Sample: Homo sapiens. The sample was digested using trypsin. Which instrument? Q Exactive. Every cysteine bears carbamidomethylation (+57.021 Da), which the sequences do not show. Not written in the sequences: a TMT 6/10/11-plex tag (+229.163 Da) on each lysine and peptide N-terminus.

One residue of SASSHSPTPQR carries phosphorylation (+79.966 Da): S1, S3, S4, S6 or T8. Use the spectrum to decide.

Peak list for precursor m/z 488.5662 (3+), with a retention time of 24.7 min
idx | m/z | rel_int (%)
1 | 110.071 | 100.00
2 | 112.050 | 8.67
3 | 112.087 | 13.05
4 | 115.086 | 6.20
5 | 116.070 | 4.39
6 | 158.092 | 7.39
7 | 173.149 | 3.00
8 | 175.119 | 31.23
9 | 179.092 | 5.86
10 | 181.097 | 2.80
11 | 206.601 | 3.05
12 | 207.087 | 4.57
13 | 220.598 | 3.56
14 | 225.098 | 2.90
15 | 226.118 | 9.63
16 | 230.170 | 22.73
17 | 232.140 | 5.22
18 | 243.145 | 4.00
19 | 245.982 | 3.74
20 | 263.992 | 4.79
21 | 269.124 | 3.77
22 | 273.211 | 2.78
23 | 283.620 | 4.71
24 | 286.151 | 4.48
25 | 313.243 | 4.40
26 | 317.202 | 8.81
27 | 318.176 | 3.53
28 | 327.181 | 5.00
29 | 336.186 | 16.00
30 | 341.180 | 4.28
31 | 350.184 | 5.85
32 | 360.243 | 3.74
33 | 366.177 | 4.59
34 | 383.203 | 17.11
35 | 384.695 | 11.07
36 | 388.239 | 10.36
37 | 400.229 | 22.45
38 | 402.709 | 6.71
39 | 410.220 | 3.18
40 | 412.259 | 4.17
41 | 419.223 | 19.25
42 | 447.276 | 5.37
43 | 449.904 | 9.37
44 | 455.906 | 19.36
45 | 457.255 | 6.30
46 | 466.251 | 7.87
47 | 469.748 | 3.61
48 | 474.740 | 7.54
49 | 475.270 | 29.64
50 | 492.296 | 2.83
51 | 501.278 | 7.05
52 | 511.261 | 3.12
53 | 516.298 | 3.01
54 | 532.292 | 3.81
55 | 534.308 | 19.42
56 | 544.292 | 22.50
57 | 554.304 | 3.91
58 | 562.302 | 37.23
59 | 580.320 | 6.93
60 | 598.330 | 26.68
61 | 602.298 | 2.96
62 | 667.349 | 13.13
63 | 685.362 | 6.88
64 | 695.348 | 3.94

SASSHS[Phospho]PTPQR, with S6 as the site. Looking at b5++ at 350.184 and b4 at 562.302, the match is with S6, not with S4. What is seen for y4 at 501.278 and y5 at 598.330 fits S6 and does not fit T8. Localization to S6 is in line with b5++ at 350.184, b3 at 475.270 and b4 at 562.302; localization to S3 is not.

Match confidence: confident
Interpreted peaks: 110.071 imm H, 112.087 imm R-NH3, 158.092 y1-NH3, 175.119 y1, 207.087 SH-H2O internal, 225.098 SH internal, 226.118 PQ internal, 230.170 tag ion, 286.151 y2-NH3, 317.202 b1, 341.180 b5-H2O++, 350.184 b5++, 360.243 a2, 383.203 y3-NH3, 384.695 b6-H3PO4++, 388.239 b2, 400.229 y3, 402.709 y7-H3PO4++, 447.276 a3, 455.906 prec-H3PO4+++, 457.255 b3-H2O, 475.270 b3, 501.278 y4, 534.308 a4, 544.292 b4-H2O, 562.302 b4, 580.320 y5-H2O, 598.330 y5, 667.349 y6-H3PO4